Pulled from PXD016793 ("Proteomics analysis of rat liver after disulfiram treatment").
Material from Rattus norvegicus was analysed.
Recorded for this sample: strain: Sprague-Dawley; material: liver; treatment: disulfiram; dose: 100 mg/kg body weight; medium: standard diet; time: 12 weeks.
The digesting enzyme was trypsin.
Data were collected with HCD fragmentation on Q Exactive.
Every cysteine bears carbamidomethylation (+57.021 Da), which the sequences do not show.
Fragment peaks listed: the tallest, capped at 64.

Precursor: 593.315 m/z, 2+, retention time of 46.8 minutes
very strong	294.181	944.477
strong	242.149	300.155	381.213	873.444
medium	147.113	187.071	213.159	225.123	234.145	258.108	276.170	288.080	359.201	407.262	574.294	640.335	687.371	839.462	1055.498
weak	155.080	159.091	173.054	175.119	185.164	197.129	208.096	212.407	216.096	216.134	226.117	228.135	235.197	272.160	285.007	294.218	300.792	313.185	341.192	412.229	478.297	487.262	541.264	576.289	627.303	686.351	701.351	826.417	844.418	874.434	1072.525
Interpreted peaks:
ion	m/z
y1	175.12
b2-NH3	225.12
b2	242.15
int AGE	258.11
int GEI	300.16
b3	313.19
y3-H2O	341.19
y3	359.20
y4	487.26
y5	574.29
y6	687.37
y8	873.44
y9	944.48
y10-NH3	1055.50
y10	1072.53
Candidates, best first:
#1 IQAGEISQPSR | 0.99
PTMs: none
Theoretical neutral mass: 1184.6149 Da
Explained intensity: 46%
Bond coverage: 8 of 10
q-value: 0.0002
Taxon: Rattus norvegicus
Order not shown by the fragments: G4-E5, P9-S10